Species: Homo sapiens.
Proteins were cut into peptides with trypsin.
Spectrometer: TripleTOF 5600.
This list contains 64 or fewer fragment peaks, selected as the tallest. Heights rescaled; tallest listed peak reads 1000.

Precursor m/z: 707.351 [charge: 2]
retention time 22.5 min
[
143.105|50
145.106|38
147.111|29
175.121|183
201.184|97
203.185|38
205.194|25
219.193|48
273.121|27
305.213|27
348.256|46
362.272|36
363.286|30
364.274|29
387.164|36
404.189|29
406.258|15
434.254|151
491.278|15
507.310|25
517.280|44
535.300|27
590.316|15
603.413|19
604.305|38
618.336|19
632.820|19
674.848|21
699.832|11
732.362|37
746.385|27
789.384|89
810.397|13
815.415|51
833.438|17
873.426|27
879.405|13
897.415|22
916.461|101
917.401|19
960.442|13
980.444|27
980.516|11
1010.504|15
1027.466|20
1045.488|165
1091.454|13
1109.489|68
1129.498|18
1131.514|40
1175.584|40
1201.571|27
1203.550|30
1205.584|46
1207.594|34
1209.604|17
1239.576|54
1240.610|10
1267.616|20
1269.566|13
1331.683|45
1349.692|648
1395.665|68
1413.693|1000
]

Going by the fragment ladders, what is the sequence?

Precursor (2+) at m/z 707.351: neutral mass 1412.687 Da.

The y series goes from the C-terminus, and its starting value is water plus a proton (19.018):
y1 175.121: +156.103 = R
y3 404.189: +229.068 = a gap consistent with D + N
y4 517.280: +113.091 = L/I
y5 604.305: +87.025 = S
y6 732.362: +128.057 = Q
y7 879.405: +147.043 = M(+15.99)
y8 980.444: +101.039 = T
Difference between MH+ and the last y ion: 433.25 = E with the terminal +304.21

b ions read from the N-terminal end; the starting point is a proton (1.007):
b1 434.254: +433.247 = E with the terminal +304.21
b2 535.300: +101.046 = T
b4 810.397: +275.097 = a gap consistent with M(+15.99) + Q
b5 897.415: +87.018 = S
b6 1010.504: +113.089 = L/I
b8 1239.576: +229.072 = a gap consistent with D + N
The whole peptide (MH+ - H2O) lies 156.11 above the last b ion, matching R

Reading, N- to C-terminus: (+304.21)-ETM(+15.99)QSL<gap 229.072>R (unresolved stretches are given as masses). L stands for leucine or isoleucine, which have the same mass.

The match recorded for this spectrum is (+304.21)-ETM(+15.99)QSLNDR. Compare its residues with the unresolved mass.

229.072 = ND (calculated 229.070)
Calculated mass 1412.687 Da; observed 1412.687 Da.

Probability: 0.99
Peak identities: 175.121 y1, 273.121 y2-NH3, 305.213 tag ion, 387.164 y3-NH3, 404.189 y3, 406.258 a1, 434.254 b1, 507.310 a2, 517.280 y4, 535.300 b2, 604.305 y5, 618.336 b3-CH4SO, 732.362 y6, 810.397 b4, 879.405 y7, 897.415 b5, 980.444 y8, 1010.504 b6, 1175.584 b8-CH4SO, 1239.576 b8, 1413.693 precursor